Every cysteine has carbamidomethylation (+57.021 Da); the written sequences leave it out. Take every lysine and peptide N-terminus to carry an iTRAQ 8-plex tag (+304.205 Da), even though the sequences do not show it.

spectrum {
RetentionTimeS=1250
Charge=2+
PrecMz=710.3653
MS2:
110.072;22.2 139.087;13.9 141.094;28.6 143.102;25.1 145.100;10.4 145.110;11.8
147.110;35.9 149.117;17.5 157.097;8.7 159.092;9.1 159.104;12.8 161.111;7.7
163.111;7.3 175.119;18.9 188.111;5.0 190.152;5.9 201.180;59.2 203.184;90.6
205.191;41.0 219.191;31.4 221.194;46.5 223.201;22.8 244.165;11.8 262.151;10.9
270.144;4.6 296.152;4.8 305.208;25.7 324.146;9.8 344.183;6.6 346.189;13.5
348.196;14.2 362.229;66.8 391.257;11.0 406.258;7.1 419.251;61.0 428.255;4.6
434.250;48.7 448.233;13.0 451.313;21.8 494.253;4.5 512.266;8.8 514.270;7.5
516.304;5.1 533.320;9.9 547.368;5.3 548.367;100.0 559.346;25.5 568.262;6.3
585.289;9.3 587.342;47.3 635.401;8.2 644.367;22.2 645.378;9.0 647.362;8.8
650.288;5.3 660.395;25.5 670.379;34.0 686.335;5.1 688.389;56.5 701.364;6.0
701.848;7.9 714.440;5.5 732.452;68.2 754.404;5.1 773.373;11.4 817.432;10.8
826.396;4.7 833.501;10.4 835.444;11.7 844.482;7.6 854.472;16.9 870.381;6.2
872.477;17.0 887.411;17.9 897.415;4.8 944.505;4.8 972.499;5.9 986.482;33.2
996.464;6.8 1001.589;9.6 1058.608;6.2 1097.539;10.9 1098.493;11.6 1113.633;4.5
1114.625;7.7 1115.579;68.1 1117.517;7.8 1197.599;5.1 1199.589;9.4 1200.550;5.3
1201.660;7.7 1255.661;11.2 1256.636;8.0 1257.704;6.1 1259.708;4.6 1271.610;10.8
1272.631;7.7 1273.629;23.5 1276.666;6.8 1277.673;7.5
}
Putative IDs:
1) EVNSTHWSR, 99%
Elemental formula: C54[13C]7H94N19[15N]O19
Matched intensity: 16%
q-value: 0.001
Residues whose order the peaks leave open: none
Fragment assignments: {"imm(H)": 110.072, "imm(W)": 159.092, "y1+": 175.119, "y2+": 262.151, "a1+": 406.258, "b1+": 434.250, "y3+": 448.233, "b2+": 533.320, "y4-NH3+": 568.262, "y4+": 585.289, "b3+": 647.362, "y5+": 686.335, "p-H2O++": 701.364, "p-NH3++": 701.848, "y6+": 773.373, "b5-H2O+": 817.432, "b5+": 835.444, "y7-NH3+": 870.381, "y7+": 887.411, "a6+": 944.505, "b6+": 972.499, "y8+": 986.482}

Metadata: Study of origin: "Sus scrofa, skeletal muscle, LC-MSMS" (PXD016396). In terms of species, the sample is from Sus scrofa domesticus. Digestion of the proteins employed trypsin. Instrument: Orbitrap Fusion, HCD.